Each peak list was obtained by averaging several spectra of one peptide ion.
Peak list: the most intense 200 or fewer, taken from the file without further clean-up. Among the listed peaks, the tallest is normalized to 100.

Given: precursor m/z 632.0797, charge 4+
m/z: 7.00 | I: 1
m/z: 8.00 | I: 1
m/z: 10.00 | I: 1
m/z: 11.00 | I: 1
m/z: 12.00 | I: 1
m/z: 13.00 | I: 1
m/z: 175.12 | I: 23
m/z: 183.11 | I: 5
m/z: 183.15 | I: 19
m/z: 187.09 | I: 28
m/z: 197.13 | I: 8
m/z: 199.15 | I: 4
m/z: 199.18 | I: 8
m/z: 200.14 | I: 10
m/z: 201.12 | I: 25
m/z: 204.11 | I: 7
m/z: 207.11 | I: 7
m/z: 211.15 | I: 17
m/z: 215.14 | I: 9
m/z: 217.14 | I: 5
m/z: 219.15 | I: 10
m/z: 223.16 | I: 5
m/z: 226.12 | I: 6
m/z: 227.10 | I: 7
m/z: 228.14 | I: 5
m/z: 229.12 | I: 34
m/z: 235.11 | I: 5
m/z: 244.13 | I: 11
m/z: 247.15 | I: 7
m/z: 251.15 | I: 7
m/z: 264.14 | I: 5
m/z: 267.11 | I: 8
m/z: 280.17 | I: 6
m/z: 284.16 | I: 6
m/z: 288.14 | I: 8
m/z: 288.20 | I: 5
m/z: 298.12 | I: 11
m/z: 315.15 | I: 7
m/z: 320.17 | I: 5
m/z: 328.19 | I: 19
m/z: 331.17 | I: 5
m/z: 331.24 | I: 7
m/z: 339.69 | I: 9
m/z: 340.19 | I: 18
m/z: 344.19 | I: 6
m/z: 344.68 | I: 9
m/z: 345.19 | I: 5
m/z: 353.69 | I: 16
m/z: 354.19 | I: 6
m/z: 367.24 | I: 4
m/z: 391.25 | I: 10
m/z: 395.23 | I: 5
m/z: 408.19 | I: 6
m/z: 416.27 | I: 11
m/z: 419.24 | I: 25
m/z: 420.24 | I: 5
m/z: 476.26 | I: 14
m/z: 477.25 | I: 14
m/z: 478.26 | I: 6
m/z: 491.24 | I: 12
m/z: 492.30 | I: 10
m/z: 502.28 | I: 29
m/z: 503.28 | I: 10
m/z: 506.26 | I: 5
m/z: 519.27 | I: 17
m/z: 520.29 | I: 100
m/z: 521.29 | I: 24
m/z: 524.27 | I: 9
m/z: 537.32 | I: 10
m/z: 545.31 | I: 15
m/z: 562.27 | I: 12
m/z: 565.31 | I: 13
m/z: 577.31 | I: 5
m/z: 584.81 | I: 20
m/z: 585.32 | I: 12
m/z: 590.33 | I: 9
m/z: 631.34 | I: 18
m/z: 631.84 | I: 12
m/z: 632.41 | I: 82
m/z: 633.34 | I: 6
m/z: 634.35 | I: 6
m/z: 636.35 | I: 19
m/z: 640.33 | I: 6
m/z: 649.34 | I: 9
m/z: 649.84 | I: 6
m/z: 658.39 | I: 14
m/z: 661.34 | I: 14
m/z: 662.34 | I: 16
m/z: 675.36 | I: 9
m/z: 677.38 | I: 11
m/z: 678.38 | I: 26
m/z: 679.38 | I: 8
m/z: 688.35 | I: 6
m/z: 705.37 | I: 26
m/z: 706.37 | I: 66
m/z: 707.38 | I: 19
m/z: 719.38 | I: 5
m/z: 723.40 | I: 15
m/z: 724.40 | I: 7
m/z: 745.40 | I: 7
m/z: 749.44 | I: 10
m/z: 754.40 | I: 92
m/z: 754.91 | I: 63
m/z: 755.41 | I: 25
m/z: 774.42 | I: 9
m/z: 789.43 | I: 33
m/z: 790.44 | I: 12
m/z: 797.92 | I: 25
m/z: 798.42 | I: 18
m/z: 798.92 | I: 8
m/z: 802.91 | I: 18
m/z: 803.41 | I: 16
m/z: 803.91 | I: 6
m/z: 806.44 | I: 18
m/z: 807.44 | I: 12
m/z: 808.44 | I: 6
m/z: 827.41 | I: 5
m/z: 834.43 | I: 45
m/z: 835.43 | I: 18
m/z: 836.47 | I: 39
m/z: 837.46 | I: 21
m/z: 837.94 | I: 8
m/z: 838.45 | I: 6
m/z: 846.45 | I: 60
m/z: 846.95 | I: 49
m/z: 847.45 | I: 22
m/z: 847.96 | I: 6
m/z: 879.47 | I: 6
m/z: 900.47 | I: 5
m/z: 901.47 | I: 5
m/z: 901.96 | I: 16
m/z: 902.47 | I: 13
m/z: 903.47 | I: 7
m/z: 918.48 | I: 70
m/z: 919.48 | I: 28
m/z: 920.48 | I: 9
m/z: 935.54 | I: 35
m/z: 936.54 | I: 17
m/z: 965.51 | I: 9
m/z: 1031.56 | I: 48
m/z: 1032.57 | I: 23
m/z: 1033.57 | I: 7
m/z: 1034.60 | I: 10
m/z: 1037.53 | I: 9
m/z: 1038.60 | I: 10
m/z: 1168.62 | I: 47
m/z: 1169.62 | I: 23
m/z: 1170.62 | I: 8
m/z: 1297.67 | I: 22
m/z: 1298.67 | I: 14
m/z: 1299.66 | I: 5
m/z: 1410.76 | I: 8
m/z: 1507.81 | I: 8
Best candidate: RYVTWQPSPLEHIEMLEQLR
How sure: 0.99
Other possibilities: none
Elemental formula: C114H177N31O32S
Bond coverage: 18 of 19
Order not fixed by the main ion series: R1-Y2
Labelled peaks: 175.12 y1, 183.11 int(VT-H2O), 183.15 int(PL-CO), 201.12 int(VT), 211.15 int(PL), 223.16 int(HI-CO), 226.12 int(QP), 251.15 int(HI), 267.11 int(EH), 288.14 int(TW), 288.20 y2, 315.15 int(WQ), 320.17 b2, 340.19 int(PLE), 344.68 b5-H2O^2, 345.19 b5-H2O^2 M+1, 353.69 b5^2, 354.19 b5^2 M+1, 391.25 a3, 395.23 int(PSPL), 416.27 y3, 419.24 b3, 420.24 b3 M+1, 477.25 int(PLEH), 492.30 a4, 502.28 b4-H2O, 503.28 b4-H2O M+1, 520.29 b4, 521.29 b4 M+1, 524.27 int(PSPLE), 545.31 y4, 584.81 y9^2, 585.32 y9^2 M+1, 590.33 int(PLEHI), 640.33 y10-H2O^2, 649.34 y10^2, 649.84 y10^2 M+1, 658.39 y5, 661.34 int(PSPLEH), 678.38 a5, 679.38 a5 M+1, 688.35 b5-H2O, 706.37 b5, 707.38 b5 M+1, 719.38 int(PLEHIE), 745.40 y12-H2O^2, 754.40 y12^2, 754.91 y12^2 M+1, 755.41 y12^2 M+2, 789.43 y6, 790.44 y6 M+1, 797.92 y13^2, 798.42 y13^2 M+1, 798.92 y13^2 M+2, 806.44 a6, 807.44 a6 M+1, 808.44 a6 M+2, 834.43 b6, 835.43 b6 M+1, 837.94 y14-NH3^2, 838.45 y14-NH3^2 M+1, 846.45 y14^2, 846.95 y14^2 M+1, 847.45 y14^2 M+2, 847.96 y14^2 M+3, 900.47 y7-H2O, 901.47 y7-H2O M+1, 901.96 y15-NH3^2, 902.47 y15-NH3^2 M+1, 918.48 y7, 919.48 y7 M+1, 920.48 y7 M+2, 1031.56 y8, 1032.57 y8 M+1, 1033.57 y8 M+2, 1168.62 y9, 1169.62 y9 M+1, 1170.62 y9 M+2, 1297.67 y10, 1298.67 y10 M+1, 1299.66 y10 M+2, 1410.76 y11, 1507.81 y12

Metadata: The sample was obtained from Escherichia coli. Fragmentation = HCD.